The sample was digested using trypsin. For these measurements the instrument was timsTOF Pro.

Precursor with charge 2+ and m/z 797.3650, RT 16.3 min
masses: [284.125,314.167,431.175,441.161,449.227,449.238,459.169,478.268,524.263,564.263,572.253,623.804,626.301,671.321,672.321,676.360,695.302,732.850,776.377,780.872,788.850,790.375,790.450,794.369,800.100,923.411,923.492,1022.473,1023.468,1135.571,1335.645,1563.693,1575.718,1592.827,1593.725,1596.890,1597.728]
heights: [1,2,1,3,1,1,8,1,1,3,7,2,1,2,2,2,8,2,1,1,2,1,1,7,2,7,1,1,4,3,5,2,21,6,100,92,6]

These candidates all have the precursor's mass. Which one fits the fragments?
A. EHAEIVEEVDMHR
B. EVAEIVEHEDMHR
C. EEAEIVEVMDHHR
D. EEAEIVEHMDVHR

Answer: C
Counting the matched b and y ions gives 1 for A, 1 for B, 12 for C and 9 for D.

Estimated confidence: 99%
Peak identities: 431.18 (a4); 441.16 (b4-H2O); 449.24 (y3); 459.17 (b4); 564.26 (y4); 572.25 (b5); 623.80 (y10-H2O 2+); 671.32 (b6); 695.30 (y5); 732.85 (y12 2+); 788.85 (precursor-NH3 2+); 794.37 (y6); 923.41 (y7); 1022.47 (y8); 1135.57 (y9); 1335.65 (y11); 1593.73 (precursor)